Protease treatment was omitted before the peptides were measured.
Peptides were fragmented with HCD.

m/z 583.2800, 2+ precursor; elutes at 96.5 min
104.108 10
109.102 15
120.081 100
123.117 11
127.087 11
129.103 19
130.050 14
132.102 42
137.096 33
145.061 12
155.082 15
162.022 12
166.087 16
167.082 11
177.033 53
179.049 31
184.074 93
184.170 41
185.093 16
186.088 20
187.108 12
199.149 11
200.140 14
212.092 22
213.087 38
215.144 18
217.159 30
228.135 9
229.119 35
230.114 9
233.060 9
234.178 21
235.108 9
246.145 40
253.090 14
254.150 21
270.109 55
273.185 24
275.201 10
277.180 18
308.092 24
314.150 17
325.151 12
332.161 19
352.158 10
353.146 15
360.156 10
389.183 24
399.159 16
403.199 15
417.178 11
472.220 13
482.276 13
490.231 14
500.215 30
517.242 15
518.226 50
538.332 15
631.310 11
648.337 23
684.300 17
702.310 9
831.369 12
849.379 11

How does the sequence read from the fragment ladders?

The precursor, m/z 583.2800 with charge state 2+, has neutral mass 1164.545 Da.

y ions, from the C-terminus, starting at water plus a proton (19.018):
y1 132.102: +113.084 = L/I
y2 246.145: +114.043 = N
y 648.337: +402.192 = residues left unassigned
Intact peptide (MH+) less the final y ion: 517.22 = residues left unassigned

Reading from the N-terminal end, the b series starts at a proton (1.007):
b2 155.082: +154.075 = tentatively G + P, order unknown
b3 270.109: +115.027 = D
b4 417.178: +147.069 = F
b5 518.226: +101.048 = T
b7 702.310: +184.084 = tentatively P + S, order unknown
b8 849.379: +147.069 = F
From the last b ion up to MH+ less water: 298.16 = residues left unassigned

The complement of y 246.145 lies 71.04 from b 849.379: A

Combined: [154.075 Da]DFT[184.084 Da]FANL. These steps give only the mass of each gap. Leu and Ile weigh the same, so both are written L.

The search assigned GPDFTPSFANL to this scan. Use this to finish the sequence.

154.075: GP, 154.074 by calculation
184.084: PS, 184.085 by calculation
The peptide's calculated mass is 1164.545 Da.

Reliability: high, 99%
Fragment ions: 120.081: Imm-F, 127.087: a2, 132.102: y1, 155.082: b2, 228.135: y2-H2O, 229.119: y2-NH3, 246.145: y2, 270.109: b3, 314.150: PSF-H2O internal, 332.161: PSF internal, 360.156: PDF internal, 389.183: a4, 403.199: PSFA internal, 417.178: b4, 490.231: a5, 500.215: b5-H2O, 517.242: PSFAN internal, 518.226: b5, 631.310: y6-NH3, 648.337: y6, 684.300: b7-H2O, 702.310: b7, 831.369: b8-H2O, 849.379: b8